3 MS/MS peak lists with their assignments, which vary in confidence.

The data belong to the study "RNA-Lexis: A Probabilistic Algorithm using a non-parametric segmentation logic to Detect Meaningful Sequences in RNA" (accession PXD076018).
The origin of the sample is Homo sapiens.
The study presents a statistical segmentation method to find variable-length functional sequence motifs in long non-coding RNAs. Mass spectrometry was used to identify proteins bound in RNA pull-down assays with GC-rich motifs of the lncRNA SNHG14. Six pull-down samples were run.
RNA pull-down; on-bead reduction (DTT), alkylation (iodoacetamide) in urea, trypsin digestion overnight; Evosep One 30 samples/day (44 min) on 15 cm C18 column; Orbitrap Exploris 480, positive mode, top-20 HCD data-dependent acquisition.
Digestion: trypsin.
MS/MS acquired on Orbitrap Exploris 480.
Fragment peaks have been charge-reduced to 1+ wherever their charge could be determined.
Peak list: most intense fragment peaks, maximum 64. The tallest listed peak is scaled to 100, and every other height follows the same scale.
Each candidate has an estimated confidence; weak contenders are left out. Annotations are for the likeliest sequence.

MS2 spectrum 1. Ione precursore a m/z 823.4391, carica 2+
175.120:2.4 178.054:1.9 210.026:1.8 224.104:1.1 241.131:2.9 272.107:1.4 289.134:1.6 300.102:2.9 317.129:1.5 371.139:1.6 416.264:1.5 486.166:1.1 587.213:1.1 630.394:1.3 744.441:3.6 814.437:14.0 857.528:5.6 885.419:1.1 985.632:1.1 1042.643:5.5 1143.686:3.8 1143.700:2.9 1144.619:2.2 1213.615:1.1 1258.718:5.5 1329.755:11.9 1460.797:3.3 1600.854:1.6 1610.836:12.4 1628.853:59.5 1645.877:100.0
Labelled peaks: [(175.120, "y1+ +R"), (416.264, "y3+ +LQ"), (630.394, "y5+ +TL"), (744.441, "y6+ +N"), (857.528, "y7+ +L"), (1042.643, "y9+ +GK"), (1143.686, "y10+ +T"), (1258.718, "y11+ +D"), (1329.755, "y12+ +A"), (1460.797, "y13+ +M"), (317.129, "b2+ +(cam)-QM"), (300.102, "b2-NH3+"), (371.139, "b3-NH3+"), (486.166, "b4-NH3+"), (587.213, "b5-NH3+"), (885.419, "b8-NH3+"), (289.134, "a2+"), (814.437, "prec-H2O++"), (1645.877, "prec+")]
Putative peptide: (cam)-QMADTGKLNTLLQR, probability 30% / QM(cam)ADTGKLNTLLQR, probability 20%
Positional isomers that this scan does not fully resolve.
Neutral mass: 1644.864 Da

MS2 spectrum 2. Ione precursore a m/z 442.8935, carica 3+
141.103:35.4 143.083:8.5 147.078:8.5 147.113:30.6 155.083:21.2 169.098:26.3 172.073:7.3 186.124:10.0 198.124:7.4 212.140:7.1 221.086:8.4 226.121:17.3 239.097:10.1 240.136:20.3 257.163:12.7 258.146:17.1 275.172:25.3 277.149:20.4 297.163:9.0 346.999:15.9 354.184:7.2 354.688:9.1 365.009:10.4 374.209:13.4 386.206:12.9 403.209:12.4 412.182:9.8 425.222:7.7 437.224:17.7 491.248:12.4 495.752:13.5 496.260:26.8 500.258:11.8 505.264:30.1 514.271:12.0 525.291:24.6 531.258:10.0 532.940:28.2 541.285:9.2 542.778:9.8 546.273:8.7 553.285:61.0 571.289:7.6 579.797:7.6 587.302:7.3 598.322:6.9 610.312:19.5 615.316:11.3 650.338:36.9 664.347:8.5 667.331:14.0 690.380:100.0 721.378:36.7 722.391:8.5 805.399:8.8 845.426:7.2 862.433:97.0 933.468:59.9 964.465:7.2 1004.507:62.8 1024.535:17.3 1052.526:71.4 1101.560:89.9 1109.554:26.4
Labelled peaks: [(147.113, "y1+ +K"), (275.172, "y2+ +Q"), (505.264, "y4+ +TE"), (690.380, "y6+ +GK"), (805.399, "y7+ +D"), (403.209, "y7++"), (862.433, "y8+ +G"), (933.468, "y9+ +A"), (1004.507, "y10+ +A"), (1101.560, "y11+ +P"), (615.316, "y13++ +GA"), (155.083, "b2+ +PG"), (226.121, "b3+ +A"), (257.163, "y2-H2O+"), (258.146, "y2-NH3+"), (386.206, "y3-H2O+"), (542.778, "y11-NH3++"), (198.124, "a3+"), (437.224, "prec-NH3+++"), (141.103, "internal-AP-CO"), (143.083, "internal-AA"), (169.098, "internal-AP"), (186.124, "internal-GK"), (240.136, "internal-APA"), (412.182, "internal-PAAGD")]
Putative peptide: PGAPAAGDGKTEQK, probability 99%
Modifications: none; Formula: C55H91N17O21; Calculated monoisotopic mass: 1325.6575 Da; Taxon: Homo sapiens; Neutral mass: 1325.659 Da

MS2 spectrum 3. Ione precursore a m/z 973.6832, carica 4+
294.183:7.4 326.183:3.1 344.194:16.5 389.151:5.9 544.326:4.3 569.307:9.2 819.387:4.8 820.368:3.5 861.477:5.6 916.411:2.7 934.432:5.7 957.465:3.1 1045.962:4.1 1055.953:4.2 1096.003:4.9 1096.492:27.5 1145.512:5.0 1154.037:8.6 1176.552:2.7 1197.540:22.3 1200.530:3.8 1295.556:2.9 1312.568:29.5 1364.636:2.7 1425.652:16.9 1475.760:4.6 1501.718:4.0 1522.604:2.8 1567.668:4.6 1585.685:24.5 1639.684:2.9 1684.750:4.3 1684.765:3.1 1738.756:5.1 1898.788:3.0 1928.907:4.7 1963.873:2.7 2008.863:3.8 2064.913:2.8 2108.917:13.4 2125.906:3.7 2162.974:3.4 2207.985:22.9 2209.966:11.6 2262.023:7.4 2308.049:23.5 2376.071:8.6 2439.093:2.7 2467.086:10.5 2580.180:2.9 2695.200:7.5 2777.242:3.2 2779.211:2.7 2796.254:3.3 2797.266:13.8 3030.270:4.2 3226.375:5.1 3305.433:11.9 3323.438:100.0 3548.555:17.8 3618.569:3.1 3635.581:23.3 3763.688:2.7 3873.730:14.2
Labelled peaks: [(294.183, "y2+ +FK"), (544.326, "y4+ +LH"), (819.387, "y6+ +C(cam)D"), (1096.492, "y8+ +YN"), (1197.540, "y9+ +T"), (1312.568, "y10+ +D"), (1425.652, "y11+ +L"), (1585.685, "y12+ +C(cam)"), (1684.750, "y13+ +V"), (3030.270, "y24+"), (3226.375, "y26+ +PV"), (3323.438, "y27+ +P"), (3548.555, "y29+ +PQ"), (3635.581, "y30+ +S"), (3763.688, "y31+ +K"), (344.194, "b3+ +(cam)-AKS"), (569.307, "b5+ +PQ"), (1364.636, "b12+"), (2108.917, "b18+"), (2207.985, "b19+ +V"), (1154.037, "b20++ +V"), (2467.086, "b21+ +C(cam)"), (2580.180, "b22+ +L"), (2695.200, "b23+ +D"), (2796.254, "b24+ +T"), (916.411, "y7-NH3+"), (1295.556, "y10-NH3+"), (1567.668, "y12-H2O+"), (934.432, "y15-NH3++"), (3305.433, "y27-H2O+"), (3618.569, "y30-NH3+"), (326.183, "b3-H2O+"), (1045.962, "b18-H2O++"), (1145.512, "b20-NH3++"), (2779.211, "b24-NH3+"), (2439.093, "a21+"), (389.151, "internal-C(cam)LD")]
Putative peptide: (cam)-AKSPQPPVEEEDEHFDDTVVC(cam)LDTYNC(cam)DLHFK, probability 85%
Modifications: carbamidomethylation on the N-terminus, carbamidomethylation on C21 and carbamidomethylation on C27; Formula: C168H247N43O60S2; Calculated monoisotopic mass: 3890.7040 Da; Taxon: Homo sapiens; Neutral mass: 3890.704 Da